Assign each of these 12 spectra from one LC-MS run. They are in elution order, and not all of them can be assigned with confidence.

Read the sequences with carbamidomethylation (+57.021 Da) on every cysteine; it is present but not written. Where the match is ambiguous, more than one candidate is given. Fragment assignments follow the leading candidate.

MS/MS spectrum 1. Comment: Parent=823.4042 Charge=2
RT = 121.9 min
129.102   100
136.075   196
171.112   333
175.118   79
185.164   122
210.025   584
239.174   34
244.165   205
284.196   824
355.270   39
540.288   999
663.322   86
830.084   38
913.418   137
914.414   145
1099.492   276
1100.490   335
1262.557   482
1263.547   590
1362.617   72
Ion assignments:
* 175.118 = y1+
* 540.288 = y5+
* 914.414 = y8+
* 1100.490 = y10+
* 1263.547 = y11+
* 1362.617 = y12+
* 171.112 = b2+
* 284.196 = b3+
* 136.075 = imm. Y
Plausible peptides: {"VALVYGQ(deam)MNEPPGNR": "moderate", "VALVYGQMNEPPGNR selected as M+1": "very low"}
Deamidation and a 13C precursor both add about 1 Da.
Protein match: ATP synthase subunit beta (atpD, Q88BX4)

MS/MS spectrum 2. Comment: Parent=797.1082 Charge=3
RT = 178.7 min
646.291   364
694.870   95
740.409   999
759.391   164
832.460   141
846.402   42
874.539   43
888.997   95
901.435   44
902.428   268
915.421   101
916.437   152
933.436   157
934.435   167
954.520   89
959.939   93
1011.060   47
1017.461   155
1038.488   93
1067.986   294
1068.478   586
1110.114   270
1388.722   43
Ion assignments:
* 874.539 = y9+
* 694.870 = y14++
* 832.460 = y16++
* 888.997 = y17++
* 954.520 = y18++
* 1011.060 = y19++
* 1110.114 = y21++
* 740.409 = y21+++
Plausible peptides: {"GIPTLMLFKN(deam)GNVEATKVGALSK": "moderate", "GIPTLMLFKNGN(deam)VEATKVGALSK": "very low"}
The fragments leave the site open.
Protein match: Thioredoxin (trxA, Q88CG6)

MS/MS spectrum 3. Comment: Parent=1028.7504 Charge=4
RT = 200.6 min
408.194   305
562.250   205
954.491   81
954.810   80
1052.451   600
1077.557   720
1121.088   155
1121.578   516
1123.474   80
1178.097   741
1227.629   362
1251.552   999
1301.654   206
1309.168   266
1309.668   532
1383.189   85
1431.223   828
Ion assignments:
* 1301.654 = y12+
* 1077.557 = y20++
* 1121.088 = y21++
* 1178.097 = y22++
* 1227.629 = y23++
* 1309.168 = y24++
* 1431.223 = y26++
* 954.491 = y26+++
* 1052.451 = b11+
* 1123.474 = b12+
* 1251.552 = b13+
* 408.194 = internal-PFY
* 1309.668 = y24++ isotope
Plausible peptides: {"YPTAGSSTSAEAQPFYVNSPYGITLAHN(deam)GNLTNVEQLAK": "very low", "YPTAGSSTSAEAQPFYVNSPYGITLAHNGN(deam)LTNVEQLAK": "very low", "YPTAGSSTSAEAQPFYVNSPYGITLAHNGNLTN(deam)VEQLAK": "very low"}
The fragments leave the site open.

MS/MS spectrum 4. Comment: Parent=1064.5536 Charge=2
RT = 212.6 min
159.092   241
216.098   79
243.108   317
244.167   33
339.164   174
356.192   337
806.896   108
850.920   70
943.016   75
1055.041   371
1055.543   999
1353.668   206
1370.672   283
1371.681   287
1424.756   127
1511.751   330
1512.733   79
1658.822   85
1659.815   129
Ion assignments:
* 1511.751 = y14+
* 1658.822 = y15+
* 243.108 = b2+
* 356.192 = b3+
* 339.164 = b3-NH3+
* 1055.041 = precursor-H2O++
* 1055.543 = precursor-NH3++
* 1659.815 = y15+ isotope
Plausible peptides: {"QNLLFSATFSKDITDLADK selected as M+1": "high"}
Modified residues: none | Share of listed intensity explained: 63% | Bonds covered: 4 of 18 | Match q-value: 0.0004 | Protein match: ATP-dependent RNA helicase RhlE (rhlE, Q88D48)

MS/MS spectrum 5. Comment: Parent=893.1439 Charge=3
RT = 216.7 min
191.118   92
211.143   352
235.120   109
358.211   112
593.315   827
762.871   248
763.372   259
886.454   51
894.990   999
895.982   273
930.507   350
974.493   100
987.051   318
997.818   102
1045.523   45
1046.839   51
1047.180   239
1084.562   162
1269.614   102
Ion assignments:
* 974.493 = y8+
* 1045.523 = y9+
* 1269.614 = y11+
* 894.990 = y16++
* 930.507 = y17++
* 987.051 = y18++
* 886.454 = y16-NH3++
Plausible peptides: {"AVGDTM(ox)IIAPPLVISHAEIDELVEK selected as M+1": "high"}
Modified residues: oxidation on M6 | Share of listed intensity explained: 41% | Bonds covered: 6 of 24 | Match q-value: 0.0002 | Protein match: Polyamine:pyruvate transaminase (spuC-II, Q88CJ8)

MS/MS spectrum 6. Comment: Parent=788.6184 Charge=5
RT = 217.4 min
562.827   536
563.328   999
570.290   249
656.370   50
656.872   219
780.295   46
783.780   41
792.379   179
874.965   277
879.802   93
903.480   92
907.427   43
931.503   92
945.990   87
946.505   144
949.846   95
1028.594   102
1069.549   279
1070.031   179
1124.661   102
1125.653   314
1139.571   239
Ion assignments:
* 792.379 = y8+
* 1139.571 = y11+
* 570.290 = y11++
* 874.965 = y17++
* 931.503 = y18++
Plausible peptides: {"GTGLDVYEKEPLSDSPLFKLPNALTLPHIGSATAETR selected as M+1": "low"}

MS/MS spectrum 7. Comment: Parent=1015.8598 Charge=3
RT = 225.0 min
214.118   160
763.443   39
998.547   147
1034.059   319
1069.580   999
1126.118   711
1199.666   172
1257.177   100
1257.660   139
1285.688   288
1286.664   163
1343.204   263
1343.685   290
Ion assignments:
* 763.443 = y14++
* 998.547 = y18++
* 1034.059 = y19++
* 1069.580 = y20++
* 1126.118 = y21++
* 1199.666 = y22++
* 1257.177 = y23++
* 1285.688 = y24++
* 1343.204 = y25++
* 214.118 = b3+
Plausible peptides: {"AAAFDGN(deam)FIAANQIDVLATLPTRDEAIAR": "high"}
Modified residues: deamidation on N7 | Share of listed intensity explained: 84% | Bonds covered: 10 of 28 | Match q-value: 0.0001 | Protein match: Large ribosomal subunit protein uL10 (rplJ, Q88QP3)

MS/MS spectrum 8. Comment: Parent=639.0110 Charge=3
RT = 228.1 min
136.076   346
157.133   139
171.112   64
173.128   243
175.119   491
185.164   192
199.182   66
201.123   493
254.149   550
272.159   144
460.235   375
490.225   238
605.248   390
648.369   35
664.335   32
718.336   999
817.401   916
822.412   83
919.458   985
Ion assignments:
* 175.119 = y1+
* 490.225 = y4+
* 605.248 = y5+
* 718.336 = y6+
* 817.401 = y7+
* 272.159 = b3+
* 254.149 = b3-H2O+
* 171.112 = internal-GL
Plausible peptides: {"GTLVLDGLNTLVLDEADR selected as M+1": "high"}
Modified residues: none | Share of listed intensity explained: 56% | Bonds covered: 6 of 17 | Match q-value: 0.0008 | Protein match: ATP-dependent RNA helicase, specific for 23S rRNA (dbpA, Q88D75)

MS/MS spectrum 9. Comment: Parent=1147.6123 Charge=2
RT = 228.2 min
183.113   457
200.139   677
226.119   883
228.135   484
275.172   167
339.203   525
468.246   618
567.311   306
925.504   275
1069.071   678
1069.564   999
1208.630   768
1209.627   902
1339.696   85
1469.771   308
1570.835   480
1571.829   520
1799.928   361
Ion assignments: no assignments
Plausible peptides: no reliable match

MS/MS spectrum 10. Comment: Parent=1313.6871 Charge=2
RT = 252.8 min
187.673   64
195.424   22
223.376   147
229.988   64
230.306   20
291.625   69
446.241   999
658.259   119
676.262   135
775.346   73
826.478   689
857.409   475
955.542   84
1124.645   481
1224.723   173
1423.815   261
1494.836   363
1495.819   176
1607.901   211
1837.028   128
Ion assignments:
* 446.241 = y4+
* 826.478 = y8+
* 1124.645 = y11+
* 1423.815 = y14+
* 1494.836 = y15+
* 1607.901 = y16+
* 676.262 = b6+
* 658.259 = b6-H2O+
Plausible peptides: {"EMTQGEIDILAAEVGLQPVALPAMK selected as M+2": "high"}
Modified residues: none | Share of listed intensity explained: 69% | Bonds covered: 7 of 24 | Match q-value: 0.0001 | Protein match: Pseudouridine synthase (rluB, A0A140FWP7)

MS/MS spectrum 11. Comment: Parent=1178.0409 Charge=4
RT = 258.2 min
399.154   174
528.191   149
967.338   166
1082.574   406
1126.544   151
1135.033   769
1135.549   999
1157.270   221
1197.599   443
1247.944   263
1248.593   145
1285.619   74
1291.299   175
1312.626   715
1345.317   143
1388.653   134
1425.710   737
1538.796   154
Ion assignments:
* 1082.574 = y10+
* 1197.599 = y11+
* 1312.626 = y12+
* 1425.710 = y13+
* 1538.796 = y14+
* 1135.033 = y20++
* 967.338 = b8+
* 528.191 = b5-H2O+
Plausible peptides: {"GETEEEYEWCLEQTILKDGQPWDANM(ox)ILDDGGDLTELLHK selected as M+2": "very low", "GETEEEYEWCIEQTILKDGQPWDANM(ox)ILDDGGDLTEILHK selected as M+2": "very low"}
Leucine and isoleucine cannot be told apart here.

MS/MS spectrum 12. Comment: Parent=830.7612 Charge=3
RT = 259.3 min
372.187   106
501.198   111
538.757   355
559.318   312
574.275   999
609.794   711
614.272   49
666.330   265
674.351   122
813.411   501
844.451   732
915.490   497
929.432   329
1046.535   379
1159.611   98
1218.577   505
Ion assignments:
* 559.318 = y5+
* 674.351 = y6+
* 844.451 = y8+
* 915.490 = y9+
* 1046.535 = y10+
* 1159.611 = y11+
* 929.432 = b9+
* 1218.577 = b12+
* 372.187 = y3-NH3+
Plausible peptides: {"DPSANPYLAFAALLMAGLDGIQNK": "high"}
Modified residues: none | Share of listed intensity explained: 51% | Bonds covered: 8 of 23 | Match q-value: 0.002 | Protein match: Glutamine synthetase (glnA, Q88CY3)

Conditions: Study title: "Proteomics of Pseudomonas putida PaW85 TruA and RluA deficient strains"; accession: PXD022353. Sample source (organism): Pseudomonas putida KT2440. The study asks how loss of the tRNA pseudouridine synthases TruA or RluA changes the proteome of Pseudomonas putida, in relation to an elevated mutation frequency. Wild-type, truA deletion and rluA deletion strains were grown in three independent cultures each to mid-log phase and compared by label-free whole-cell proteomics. Sample conditions: strain: PaW85 (KT2440 isogenic); material: whole cells; genotype: truA deletion; medium: M9 glucose + casamino acids; time: mid-log phase. Protease used: trypsin. Data acquired on LTQ Orbitrap XL.